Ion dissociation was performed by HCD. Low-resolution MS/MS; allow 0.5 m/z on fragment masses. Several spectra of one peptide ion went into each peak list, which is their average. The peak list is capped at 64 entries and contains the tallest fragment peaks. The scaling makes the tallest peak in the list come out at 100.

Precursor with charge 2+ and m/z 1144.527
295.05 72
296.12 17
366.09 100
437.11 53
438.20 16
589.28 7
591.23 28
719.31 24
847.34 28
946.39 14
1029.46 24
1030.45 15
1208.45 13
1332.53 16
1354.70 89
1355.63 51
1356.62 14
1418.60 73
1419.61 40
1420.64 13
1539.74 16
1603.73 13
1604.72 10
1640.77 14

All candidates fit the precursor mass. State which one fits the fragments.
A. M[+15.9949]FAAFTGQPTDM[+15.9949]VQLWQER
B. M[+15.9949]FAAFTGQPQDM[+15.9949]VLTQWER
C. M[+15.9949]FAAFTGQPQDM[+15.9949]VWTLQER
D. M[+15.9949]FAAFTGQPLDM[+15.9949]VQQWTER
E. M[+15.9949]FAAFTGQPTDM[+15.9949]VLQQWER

D, peptide M[+15.9949]FAAFTGQPLDM[+15.9949]VQQWTER. Match counts for b and y ions: 5 for A, 6 for B, 5 for C, 10 for D and 5 for E.

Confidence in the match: 0.99
Peaks accounted for: {"b2": 295.05, "b3": 366.09, "b4": 437.11, "b4 13C": 438.20, "b11-H2O++": 589.28, "y4": 591.23, "y5": 719.31, "y6": 847.34, "y7": 946.39, "y9": 1208.45, "y11": 1418.60, "y11 13C": 1419.61, "y13": 1603.73, "y13 13C": 1604.72}